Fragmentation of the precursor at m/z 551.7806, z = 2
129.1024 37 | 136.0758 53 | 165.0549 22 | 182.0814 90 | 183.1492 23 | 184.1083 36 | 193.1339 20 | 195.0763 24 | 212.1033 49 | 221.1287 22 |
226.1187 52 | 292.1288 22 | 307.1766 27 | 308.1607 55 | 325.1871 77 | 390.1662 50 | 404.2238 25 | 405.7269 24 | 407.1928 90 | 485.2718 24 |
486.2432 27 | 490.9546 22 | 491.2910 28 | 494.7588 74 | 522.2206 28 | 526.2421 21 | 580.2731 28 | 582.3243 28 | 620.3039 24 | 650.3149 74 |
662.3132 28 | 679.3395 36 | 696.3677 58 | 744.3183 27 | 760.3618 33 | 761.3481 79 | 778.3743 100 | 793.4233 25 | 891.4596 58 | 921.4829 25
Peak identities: 778.3743 is y6 | 182.0814 is y1 | 407.1928 is y3 | 761.3481 is y6-NH3 | 325.1871 is b3 | 494.7588 is y8++ | 650.3149 is y5 | 891.4596 is y7 | 696.3677 is b6 | 308.1607 is b3-NH3 | 136.0758 is immonium Y | 226.1187 is int PQ | 390.1662 is y3-NH3 | 212.1033 is b2 | 679.3395 is b6-NH3 | 184.1083 is a2 | 760.3618 is y6-H2O | 582.3243 is int PLQKD | 522.2206 is y4 | 486.2432 is y8-NH3++ | 307.1766 is b3-H2O | 921.4829 is b8 | 793.4233 is b7 | 485.2718 is int LQKD | 195.0763 is b2-NH3 | 292.1288 is y2-H2O
Peptide: NPLQKDPQY
Match confidence: very high
Mods: none
Theoretical neutral mass: 1101.5455 Da
Precursor error: +1.1 ppm
Bonds covered: 8 of 8
From protein: Protein phosphatase 1 regulatory subunit 7 (PPP1R7, Q15435)
Location: 331-339
Species: Homo sapiens

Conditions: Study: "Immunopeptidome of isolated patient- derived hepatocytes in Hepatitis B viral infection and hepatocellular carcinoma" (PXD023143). The origin of the sample is Homo sapiens. Recorded for this sample: extract: HLA-I bound peptides (immunoprecipitation). Peptides analyzed as is, no protease digest. Acquisition details: instrument Orbitrap Fusion Lumos, fragmentation HCD.